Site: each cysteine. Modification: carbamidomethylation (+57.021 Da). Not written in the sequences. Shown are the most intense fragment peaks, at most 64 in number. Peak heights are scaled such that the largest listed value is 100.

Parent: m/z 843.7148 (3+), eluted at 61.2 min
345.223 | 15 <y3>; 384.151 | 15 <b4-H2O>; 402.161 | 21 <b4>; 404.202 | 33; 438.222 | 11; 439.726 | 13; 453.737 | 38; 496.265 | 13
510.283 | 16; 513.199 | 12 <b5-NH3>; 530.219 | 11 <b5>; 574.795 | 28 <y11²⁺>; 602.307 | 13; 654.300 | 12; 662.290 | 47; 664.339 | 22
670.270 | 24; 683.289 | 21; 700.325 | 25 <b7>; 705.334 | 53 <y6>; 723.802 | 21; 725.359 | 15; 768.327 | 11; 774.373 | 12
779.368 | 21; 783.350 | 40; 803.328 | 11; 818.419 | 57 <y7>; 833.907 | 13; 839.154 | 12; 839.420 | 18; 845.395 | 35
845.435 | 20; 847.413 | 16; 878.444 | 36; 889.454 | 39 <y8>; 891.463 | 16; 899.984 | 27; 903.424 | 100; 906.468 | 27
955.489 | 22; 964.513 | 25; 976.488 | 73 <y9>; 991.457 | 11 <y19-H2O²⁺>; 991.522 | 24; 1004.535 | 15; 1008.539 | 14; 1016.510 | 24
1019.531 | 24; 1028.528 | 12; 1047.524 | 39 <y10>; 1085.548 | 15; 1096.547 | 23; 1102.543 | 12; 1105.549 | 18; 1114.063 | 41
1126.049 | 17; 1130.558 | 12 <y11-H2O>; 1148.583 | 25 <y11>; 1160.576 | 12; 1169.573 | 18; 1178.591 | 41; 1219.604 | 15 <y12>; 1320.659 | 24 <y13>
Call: DANTQGIYDACTATASALCEAGIR - firm
Modifications: only the fixed ones
Calculated mass: 2528.1272 Da
Error: -1.8 ppm
Cleavages seen: 12 of 23
Neutral mass: 2528.123 Da
Residues the ladder does not order: D1-T4, G6-I7, Y8-C11, C19-A21, G22-R24

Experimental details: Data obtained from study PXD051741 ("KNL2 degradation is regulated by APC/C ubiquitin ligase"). The origin of the sample is Arabidopsis thaliana. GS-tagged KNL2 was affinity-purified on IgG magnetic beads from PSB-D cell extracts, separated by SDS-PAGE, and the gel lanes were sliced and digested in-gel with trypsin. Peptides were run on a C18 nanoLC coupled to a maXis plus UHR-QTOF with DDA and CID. Sample details: extract: IgG bead affinity purification, in-gel tryptic digest. The peptides result from digestion with trypsin. The instrument used was maXis.